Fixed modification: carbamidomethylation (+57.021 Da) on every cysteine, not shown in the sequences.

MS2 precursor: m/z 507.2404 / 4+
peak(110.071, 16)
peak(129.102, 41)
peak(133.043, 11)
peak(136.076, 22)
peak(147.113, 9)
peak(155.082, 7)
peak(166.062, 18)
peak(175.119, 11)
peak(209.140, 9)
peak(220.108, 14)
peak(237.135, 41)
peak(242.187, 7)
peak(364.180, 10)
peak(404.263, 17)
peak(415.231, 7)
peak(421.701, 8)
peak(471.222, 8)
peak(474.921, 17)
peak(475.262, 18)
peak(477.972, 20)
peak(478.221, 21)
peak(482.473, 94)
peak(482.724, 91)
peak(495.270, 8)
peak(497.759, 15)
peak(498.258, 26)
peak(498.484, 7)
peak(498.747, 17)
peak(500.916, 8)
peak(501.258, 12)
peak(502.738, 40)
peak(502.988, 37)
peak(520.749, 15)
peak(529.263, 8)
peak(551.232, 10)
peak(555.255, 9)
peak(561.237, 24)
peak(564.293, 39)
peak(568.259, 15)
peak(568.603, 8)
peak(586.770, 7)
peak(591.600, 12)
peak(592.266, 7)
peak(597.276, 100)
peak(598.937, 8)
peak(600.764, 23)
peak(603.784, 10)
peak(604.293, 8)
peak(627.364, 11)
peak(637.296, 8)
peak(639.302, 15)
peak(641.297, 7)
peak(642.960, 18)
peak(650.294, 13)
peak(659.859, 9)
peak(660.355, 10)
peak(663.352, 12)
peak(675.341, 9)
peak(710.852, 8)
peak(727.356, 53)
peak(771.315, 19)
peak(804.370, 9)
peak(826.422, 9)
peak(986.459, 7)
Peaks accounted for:
- 175.119: y1+
- 404.263: y3+
- 564.293: y4+
- 727.356: y5+
- 364.180: y5++
- 826.422: y6+
- 986.459: y7+
- 639.302: y9++
- 568.259: y13+++
- 597.276: y14+++
- 642.960: y15+++
- 482.473: y15++++
- 237.135: b2+
- 520.749: b9++
- 600.764: b10++
- 650.294: b11++
- 641.297: b11-H2O++
- 209.140: a2+
- 502.738: p-H2O++++
- 502.988: p-NH3++++
- 551.232: YQCV internal
- 110.071: H immonium
- 133.043: C(cam) immonium
- 136.076: Y immonium
- 482.724: y15++++ iso1
Assignment: VHSGDRPYQCVYCTKR
Estimated probability: 0.99
Mods: only the fixed ones; Formula: C85H132N28O26S2; Monoisotopic mass: 2024.9309 Da; Explained intensity: 60%; Stretches of unproven order: G4-P7, Y8-Q9, T14-K15

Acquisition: The sample: run type: standard. Tandem mass spectra were obtained by HCD. Material: synthetic peptides.